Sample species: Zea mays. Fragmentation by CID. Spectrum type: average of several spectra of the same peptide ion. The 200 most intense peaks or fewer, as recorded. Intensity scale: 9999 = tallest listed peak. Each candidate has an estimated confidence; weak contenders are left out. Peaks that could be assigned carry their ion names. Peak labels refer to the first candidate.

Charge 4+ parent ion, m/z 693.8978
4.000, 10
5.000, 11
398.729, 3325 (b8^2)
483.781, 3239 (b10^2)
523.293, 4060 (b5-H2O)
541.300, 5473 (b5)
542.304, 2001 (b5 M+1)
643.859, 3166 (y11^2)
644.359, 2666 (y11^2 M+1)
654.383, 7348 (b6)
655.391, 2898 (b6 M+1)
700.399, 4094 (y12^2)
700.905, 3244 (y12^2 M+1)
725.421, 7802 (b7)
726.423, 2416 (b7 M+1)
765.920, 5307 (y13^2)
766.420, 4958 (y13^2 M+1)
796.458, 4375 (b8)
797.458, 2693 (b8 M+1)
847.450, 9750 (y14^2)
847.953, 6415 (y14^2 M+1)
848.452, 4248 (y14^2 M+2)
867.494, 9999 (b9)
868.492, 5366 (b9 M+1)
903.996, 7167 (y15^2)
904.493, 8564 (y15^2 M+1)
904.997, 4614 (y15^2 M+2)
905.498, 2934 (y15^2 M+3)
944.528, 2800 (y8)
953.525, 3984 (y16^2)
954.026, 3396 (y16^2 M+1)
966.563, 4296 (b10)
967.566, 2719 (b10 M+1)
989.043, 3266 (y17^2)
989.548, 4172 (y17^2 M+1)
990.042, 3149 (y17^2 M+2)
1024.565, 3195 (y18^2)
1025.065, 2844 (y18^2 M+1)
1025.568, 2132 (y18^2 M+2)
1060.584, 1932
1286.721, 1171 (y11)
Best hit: RSPISIAAAVIYMITQLSEDKKPLK
Match probability: 90%
Chemical formula: C125H214N32O36S | Backbone bonds with an ion: 11 of 24 | Order not shown by the fragments: R1-S5, T15-L17, S18-K25